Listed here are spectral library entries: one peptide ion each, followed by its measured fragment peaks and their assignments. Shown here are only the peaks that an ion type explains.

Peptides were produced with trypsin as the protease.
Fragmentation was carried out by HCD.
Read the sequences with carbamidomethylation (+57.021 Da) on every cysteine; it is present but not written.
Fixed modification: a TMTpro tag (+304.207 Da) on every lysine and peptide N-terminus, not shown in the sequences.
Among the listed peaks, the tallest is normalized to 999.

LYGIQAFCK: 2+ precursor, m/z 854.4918
Masse 120.081 Int. 33 imm. F
Masse 136.076 Int. 35 imm. Y
Masse 299.171 Int. 33 GIQ internal
Masse 305.215 Int. 482 cleaved tag
Masse 370.208 Int. 35 GIQA internal
Masse 390.304 Int. 399 a1
Masse 418.299 Int. 999 b1
Masse 451.320 Int. 569 y1
Masse 553.367 Int. 84 a2
Masse 581.362 Int. 386 b2
Masse 611.351 Int. 461 y2
Masse 638.384 Int. 534 b3
Masse 723.477 Int. 204 a4
Masse 751.468 Int. 423 b4
Masse 758.419 Int. 378 y3
Masse 829.456 Int. 377 y4
Masse 845.980 Int. 33 p-NH3(2+)
Masse 851.531 Int. 68 a5
Masse 879.526 Int. 432 b5
Masse 940.491 Int. 116 y5-NH3
Masse 950.563 Int. 331 b6
Masse 957.515 Int. 261 y5
Masse 1069.637 Int. 45 a7
Masse 1070.600 Int. 63 y6
Masse 1097.633 Int. 157 b7
Masse 1127.621 Int. 204 y7
Masse 1257.664 Int. 59 b8
Masse 1290.684 Int. 215 y8
Reliability: 99%